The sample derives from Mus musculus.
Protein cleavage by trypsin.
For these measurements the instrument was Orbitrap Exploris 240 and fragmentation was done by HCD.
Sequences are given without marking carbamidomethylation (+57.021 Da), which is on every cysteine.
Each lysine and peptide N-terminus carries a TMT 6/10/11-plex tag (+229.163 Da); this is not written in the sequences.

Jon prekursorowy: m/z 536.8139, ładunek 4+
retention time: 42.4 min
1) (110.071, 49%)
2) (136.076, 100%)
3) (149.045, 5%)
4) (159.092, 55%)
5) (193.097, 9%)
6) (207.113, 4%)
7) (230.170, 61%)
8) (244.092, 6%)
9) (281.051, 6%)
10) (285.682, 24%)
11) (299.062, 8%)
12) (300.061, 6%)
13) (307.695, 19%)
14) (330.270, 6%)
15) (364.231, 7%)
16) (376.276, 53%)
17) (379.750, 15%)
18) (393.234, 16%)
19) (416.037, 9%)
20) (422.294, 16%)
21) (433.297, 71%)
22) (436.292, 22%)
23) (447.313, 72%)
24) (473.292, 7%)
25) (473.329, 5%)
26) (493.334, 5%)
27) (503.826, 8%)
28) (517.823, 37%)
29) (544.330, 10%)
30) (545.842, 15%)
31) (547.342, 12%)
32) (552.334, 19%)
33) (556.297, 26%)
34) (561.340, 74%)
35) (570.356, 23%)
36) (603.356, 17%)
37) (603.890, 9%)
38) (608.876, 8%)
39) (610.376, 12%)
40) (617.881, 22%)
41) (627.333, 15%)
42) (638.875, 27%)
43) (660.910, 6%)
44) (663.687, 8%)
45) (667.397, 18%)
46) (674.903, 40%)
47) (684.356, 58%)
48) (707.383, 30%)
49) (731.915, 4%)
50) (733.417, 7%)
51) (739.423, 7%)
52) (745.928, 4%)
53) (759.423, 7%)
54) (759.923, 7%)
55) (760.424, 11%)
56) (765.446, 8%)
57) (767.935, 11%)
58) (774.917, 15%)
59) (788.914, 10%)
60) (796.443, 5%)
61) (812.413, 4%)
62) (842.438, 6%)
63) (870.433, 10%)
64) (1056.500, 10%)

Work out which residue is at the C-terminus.
Lysine, K.

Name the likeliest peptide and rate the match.
KGNIYSLNEGYAK
Chance of being right: 99%
Other contenders: none

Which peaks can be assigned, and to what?
imm. Y at 136.076, cleaved tag at 230.170, NE internal at 244.092, y1 at 376.276, b3++ at 379.750, b4++ at 436.292, y2 at 447.313, b5++ at 517.823, b6-H2O++ at 552.334, b6++ at 561.340, b7-H2O++ at 608.876, y3 at 610.376, b7++ at 617.881, y4 at 667.397, b8++ at 674.903, b9++ at 739.423, b10-NH3++ at 759.423, b10-NH3++ isotope at 759.923, b10-NH3++ 2nd isotope at 760.424, b10++ at 767.935, y5 at 796.443
Likely interfering peptide: YYAGWADKYHGK [z=4] - y2 at 433.297, b2 at 556.297, y3 at 570.356, b3 at 627.333, b4 at 684.356, y4 at 733.417, b5 at 870.433, b7 at 1056.500